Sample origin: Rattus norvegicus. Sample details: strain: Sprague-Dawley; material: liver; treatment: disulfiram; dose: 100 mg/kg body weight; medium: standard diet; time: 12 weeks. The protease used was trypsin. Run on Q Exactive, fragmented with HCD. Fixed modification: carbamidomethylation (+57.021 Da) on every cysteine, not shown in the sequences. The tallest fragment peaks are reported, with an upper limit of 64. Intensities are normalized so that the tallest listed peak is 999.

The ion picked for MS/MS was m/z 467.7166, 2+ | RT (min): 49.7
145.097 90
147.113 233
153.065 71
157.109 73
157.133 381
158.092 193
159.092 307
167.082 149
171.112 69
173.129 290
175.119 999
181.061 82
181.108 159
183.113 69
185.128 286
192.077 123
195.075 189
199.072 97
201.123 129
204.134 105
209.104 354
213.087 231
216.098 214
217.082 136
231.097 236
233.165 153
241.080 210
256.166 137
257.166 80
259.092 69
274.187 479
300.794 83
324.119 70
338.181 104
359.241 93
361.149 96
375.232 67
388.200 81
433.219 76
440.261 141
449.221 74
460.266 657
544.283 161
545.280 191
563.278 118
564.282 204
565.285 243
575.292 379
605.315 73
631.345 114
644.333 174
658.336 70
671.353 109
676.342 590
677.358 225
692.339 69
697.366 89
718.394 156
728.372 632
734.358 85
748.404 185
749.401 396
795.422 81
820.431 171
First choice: EETDWVR [confident]
Mods: none
Explained intensity: 34%
Order not shown by the fragments: none
Fragment ions: {"157.109": "y1-H2O", "158.092": "y1-NH3", "159.092": "Imm-W", "175.119": "y1", "231.097": "a2", "241.080": "b2-H2O", "259.092": "b2", "274.187": "y2", "460.266": "y3", "575.292": "y4", "658.336": "y5-H2O", "676.342": "y5"}